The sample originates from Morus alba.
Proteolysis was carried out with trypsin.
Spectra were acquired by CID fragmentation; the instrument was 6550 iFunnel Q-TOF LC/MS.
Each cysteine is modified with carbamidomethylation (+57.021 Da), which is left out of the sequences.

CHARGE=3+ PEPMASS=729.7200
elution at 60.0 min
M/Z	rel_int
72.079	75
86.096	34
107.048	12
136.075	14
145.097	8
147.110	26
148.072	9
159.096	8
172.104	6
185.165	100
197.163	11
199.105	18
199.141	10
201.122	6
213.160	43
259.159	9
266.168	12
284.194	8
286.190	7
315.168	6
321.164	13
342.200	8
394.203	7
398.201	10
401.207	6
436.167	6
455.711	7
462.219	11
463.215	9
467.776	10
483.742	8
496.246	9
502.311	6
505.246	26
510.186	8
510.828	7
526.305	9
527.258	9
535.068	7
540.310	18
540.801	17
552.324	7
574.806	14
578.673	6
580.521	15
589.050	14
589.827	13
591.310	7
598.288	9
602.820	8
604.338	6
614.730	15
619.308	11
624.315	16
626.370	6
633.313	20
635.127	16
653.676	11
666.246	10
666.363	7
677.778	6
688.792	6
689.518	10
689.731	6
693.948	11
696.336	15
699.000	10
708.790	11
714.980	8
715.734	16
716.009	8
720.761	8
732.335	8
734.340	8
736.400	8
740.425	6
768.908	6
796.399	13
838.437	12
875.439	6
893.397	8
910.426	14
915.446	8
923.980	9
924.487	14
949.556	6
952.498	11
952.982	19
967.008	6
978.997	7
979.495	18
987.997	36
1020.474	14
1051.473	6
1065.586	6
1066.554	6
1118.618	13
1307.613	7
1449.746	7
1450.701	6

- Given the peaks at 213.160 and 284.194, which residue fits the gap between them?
  The gap equals 71.034 and corresponds to alanine (A), which has a residue mass of 71.037.

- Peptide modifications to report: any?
  Yes, report carbamylation on K16.

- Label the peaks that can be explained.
  V immonium	72.079
L/I immonium	86.096
Y immonium	136.075
y1	147.110
a2	185.165
b2	213.160
b3	284.194
internal-PGDK	398.201
y7^2+	455.711
y4	462.219
y8-H2O^2+	496.246
y8^2+	505.246
b11^2+	540.310
b12^2+	589.827
y10-NH3^2+	602.820
y5	633.313
b15-H2O^2+	768.908
y6	796.399
y14-NH3^2+	838.437
y15^2+	875.439
y7-NH3	893.397
y7	910.426
y16-NH3^2+	915.446
y16^2+	923.980
y16^2+ 13C	924.487
y17^2+	952.498
y18-H2O^2+	978.997
y18-NH3^2+	979.495
y18^2+	987.997
y12	1449.746

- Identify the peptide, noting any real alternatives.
    VIAGPGDKPMIVVNYK(+43.01)GEEK, very likely, 85%
  other, long shot, 15%

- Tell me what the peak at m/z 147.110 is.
  Ion y1 is the peak at m/z 147.110: the last residue (K), charge 1+.

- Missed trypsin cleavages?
  No missed sites.